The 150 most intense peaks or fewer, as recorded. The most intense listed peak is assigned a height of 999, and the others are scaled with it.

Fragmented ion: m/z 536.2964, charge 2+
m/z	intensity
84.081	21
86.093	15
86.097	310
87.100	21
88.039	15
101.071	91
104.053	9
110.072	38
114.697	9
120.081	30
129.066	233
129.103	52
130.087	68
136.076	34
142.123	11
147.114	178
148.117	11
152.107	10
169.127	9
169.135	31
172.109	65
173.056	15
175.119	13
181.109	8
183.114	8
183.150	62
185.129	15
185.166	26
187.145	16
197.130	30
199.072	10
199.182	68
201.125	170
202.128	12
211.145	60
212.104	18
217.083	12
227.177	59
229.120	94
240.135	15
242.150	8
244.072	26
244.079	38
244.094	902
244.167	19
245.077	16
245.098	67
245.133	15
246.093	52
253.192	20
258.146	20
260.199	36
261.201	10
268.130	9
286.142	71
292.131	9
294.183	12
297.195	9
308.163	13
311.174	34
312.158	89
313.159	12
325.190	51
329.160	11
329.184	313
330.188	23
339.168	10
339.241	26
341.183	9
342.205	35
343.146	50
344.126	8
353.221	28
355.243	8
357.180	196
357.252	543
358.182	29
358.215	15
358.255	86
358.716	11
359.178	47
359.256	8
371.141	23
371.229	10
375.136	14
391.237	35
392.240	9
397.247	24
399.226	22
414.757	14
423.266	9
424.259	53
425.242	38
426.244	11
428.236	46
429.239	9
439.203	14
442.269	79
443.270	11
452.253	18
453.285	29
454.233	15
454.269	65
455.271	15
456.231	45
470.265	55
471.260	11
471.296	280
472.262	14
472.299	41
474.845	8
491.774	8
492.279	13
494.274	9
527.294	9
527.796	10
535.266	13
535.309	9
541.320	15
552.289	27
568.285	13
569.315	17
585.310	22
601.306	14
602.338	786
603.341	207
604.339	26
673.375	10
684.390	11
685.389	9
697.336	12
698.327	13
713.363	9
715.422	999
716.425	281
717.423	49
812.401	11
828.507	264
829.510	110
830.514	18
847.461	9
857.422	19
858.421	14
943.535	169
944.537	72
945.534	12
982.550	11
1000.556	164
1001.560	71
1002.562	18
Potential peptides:
  AGDLLMNPIK (near certain, 99%)
Monoisotopic mass: 1070.5794 Da; Intensity explained: 86%; Bonds covered: 9 of 9; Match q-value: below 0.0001; Measured neutral mass: 1070.578 Da
Peak identities:
- y6, 715.422
- b3, 244.094
- y5, 602.338
- y3, 357.252
- a4, 329.184
- immonium L/I, 86.097
- y6 isotope, 716.425
- y4, 471.296
- y7, 828.507
- b2, 129.066
- y5 isotope, 603.341
- b4, 357.180
- y1, 147.114
- DL-CO internal, 201.125
- y8, 943.535
- y9, 1000.556
- y7 isotope, 829.510
- DL internal, 229.120
- a2, 101.071
- y3 isotope, 358.255
- a5, 442.269
- y8 isotope, 944.537
- y9 isotope, 1001.560
- GDL internal, 286.142
- LL-CO internal, 199.182
- y1-NH3, 130.087
- b3 isotope, 245.098
- y4-NH3, 454.269
- PI-CO internal, 183.150
- PI internal, 211.145
- LL internal, 227.177
- b5, 470.265
- y1-H2O, 129.103
- MN internal, 246.093
- NPI internal, 325.190
- MNP internal, 343.146
- y6 2nd isotope, 717.423
- LMN internal, 359.178
- LMNP internal, 456.231
- y4 isotope, 472.299
- y2, 260.199
- DLL internal, 342.205
- y4-H2O, 453.285
- b4 isotope, 358.182
- y3-H2O, 339.241
- y5 2nd isotope, 604.339
- a4 isotope, 330.188
- y5-NH3, 585.310
- GDLL internal, 399.226
- immonium K-NH3, 84.081
- immonium L/I isotope, 87.100
- y7 2nd isotope, 830.514
- b5-H2O, 452.253
- NP internal, 212.104
- y9 2nd isotope, 1002.562
- immonium D, 88.039
- GD internal, 173.056
- LM internal, 245.133
- y4-NH3 isotope, 455.271
- y6²⁺, 358.215
- y7²⁺, 414.757
- b6, 601.306
- LLMN internal, 472.262
- b7-NH3, 698.327
- DL-CO internal isotope, 202.128
- b7-H2O, 697.336
- y8 2nd isotope, 945.534
- y9-H2O, 982.550
- b8, 812.401
- a5 isotope, 443.270
- y6²⁺ isotope, 358.716
- y1 isotope, 148.117
- y2 isotope, 261.201
- parent-H2O²⁺ isotope, 527.796
- b4-H2O, 339.168
- parent-H2O²⁺, 527.294
- immonium M, 104.053
- y9-H2O²⁺, 491.774
- y3 2nd isotope, 359.256

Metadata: Sample source (organism): Prevotella intermedia ATCC 25611 = DSM 20706. Experimental condition: strain: ATCC 25611. Digestion protease: trypsin. MS/MS acquired on Orbitrap Fusion Lumos.